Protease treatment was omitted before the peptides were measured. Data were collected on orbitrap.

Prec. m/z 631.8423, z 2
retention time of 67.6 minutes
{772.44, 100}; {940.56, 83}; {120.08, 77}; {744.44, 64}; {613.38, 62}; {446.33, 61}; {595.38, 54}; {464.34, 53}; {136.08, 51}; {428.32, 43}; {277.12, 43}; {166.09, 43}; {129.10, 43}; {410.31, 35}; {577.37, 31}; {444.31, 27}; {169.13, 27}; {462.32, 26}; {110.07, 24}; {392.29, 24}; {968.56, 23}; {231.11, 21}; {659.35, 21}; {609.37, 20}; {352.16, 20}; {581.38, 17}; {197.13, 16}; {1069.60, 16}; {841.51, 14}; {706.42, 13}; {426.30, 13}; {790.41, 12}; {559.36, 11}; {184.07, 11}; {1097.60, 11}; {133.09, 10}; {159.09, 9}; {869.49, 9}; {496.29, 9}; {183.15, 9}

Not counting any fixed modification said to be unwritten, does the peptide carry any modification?
None to report.

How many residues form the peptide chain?
Residue count: 10.

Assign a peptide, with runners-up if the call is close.
LPRELYPVEF
Reliability: 99%
Close rivals: none

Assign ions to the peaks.
  772.44 b6
  940.56 a8
  120.08 immonium F
  744.44 a6
  136.08 immonium Y
  277.12 y2-H2O
  166.09 y1
  968.56 b8
  659.35 internal PRELY
  609.37 b5
  581.38 a5
  1069.60 a9
  1097.60 b9
  869.49 b7
  496.29 b4
  183.15 a2

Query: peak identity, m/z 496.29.
Peak m/z 496.29 -> b4: the first 4 residues (LPRE), charge 1+.

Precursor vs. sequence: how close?
Calculation gives m/z 631.8426, hence an error of -0.5 ppm.

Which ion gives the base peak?
m/z 772.44 is assigned as b6, that is, the first 6 residues (LPRELY), charge 1+.

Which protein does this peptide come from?
Sigma intracellular receptor 2 (TMEM97, Q5BJF2), residues 34 to 43.